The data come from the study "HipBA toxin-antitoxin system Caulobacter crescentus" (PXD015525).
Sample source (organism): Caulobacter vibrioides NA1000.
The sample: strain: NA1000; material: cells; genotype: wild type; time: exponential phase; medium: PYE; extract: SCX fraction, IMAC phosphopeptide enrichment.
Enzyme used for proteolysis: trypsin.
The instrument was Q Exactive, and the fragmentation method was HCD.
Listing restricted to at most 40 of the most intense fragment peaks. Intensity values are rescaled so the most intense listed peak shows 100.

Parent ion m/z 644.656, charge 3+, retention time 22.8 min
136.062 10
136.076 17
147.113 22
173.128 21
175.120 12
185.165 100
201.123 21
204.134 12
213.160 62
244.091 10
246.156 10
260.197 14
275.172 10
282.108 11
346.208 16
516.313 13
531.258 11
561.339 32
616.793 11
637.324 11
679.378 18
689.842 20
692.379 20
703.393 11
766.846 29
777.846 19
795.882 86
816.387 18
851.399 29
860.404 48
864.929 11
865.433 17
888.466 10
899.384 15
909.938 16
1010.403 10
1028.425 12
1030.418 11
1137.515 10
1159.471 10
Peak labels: {"y1 +K": 147.113, "y2 +I": 260.197, "y3^2 +F": 204.134, "y5 +PG": 561.339, "y6 +M": 692.379, "y12^2": 689.842, "y14^2 +PD": 795.882, "y15^2 +E": 860.404, "y16^2 +V": 909.938, "b2 +IV": 213.160, "y15-H2O^2": 851.399, "a2": 185.165}
Peptide matches:
* IVEPDETARNDMPGFIK | secure, 99%
Modified residues: none
Calculated mass: 1930.9459 Da
Share of listed intensity explained: 54%
Cleavages seen: 9 of 16
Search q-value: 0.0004
Protein: Bifunctional protein PutA (putA, A0A0H3C5Q1)
Taxon: Caulobacter vibrioides
Observed mass: 1930.946 Da